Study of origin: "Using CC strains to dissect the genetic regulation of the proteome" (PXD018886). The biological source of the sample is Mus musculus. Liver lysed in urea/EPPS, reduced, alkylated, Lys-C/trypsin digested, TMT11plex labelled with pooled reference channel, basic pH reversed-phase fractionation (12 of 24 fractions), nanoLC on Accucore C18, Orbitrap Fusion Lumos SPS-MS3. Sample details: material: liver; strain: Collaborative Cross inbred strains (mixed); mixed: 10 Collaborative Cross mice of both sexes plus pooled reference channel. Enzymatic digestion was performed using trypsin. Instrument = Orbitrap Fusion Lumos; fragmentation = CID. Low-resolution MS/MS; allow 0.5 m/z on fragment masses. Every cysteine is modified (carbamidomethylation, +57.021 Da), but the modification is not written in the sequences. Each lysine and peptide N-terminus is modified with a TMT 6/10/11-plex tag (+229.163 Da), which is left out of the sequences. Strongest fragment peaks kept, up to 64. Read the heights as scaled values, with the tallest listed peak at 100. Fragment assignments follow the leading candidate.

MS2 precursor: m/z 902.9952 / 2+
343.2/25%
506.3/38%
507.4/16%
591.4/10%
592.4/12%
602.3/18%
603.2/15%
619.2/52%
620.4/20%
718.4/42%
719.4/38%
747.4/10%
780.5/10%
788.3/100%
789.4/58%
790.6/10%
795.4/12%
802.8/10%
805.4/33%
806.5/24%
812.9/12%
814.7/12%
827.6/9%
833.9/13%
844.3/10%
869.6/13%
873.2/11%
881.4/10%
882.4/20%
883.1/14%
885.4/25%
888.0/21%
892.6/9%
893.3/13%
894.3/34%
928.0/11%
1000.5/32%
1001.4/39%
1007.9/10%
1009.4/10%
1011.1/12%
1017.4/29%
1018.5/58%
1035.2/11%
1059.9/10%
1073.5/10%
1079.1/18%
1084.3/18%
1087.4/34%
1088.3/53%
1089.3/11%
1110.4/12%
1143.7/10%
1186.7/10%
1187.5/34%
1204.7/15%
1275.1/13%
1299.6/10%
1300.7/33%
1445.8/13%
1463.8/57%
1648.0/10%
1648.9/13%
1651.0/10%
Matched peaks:
m/z 602.3: y4
m/z 788.3: y6 +GE
m/z 1000.5: y8 +PD
m/z 1087.4: y9 +S
m/z 1186.7: y10 +V
m/z 1299.6: y11 +L
m/z 343.2: b1 +L
m/z 506.3: b2 +Y
m/z 619.2: b3 +L
m/z 718.4: b4 +V
m/z 805.4: b5 +S
m/z 1017.4: b7 +PD
m/z 885.4: y7-H2O
m/z 591.4: a3
m/z 894.3: precursor-H2O(2+)
m/z 507.4: b2 iso1
m/z 620.4: b3 iso1
m/z 789.4: y6 iso1
Possible sequences: {"LYLVSPDGEIQWR": "99%"}
PTMs: only the fixed ones; Formula: C81[13C]4H130N19[15N]O23; Monoisotopic mass: 1803.9722 Da; Explained intensity: 42%; Backbone bonds with an ion: 7 of 12; Species: Mus musculus; Precursor neutral mass: 1803.976 Da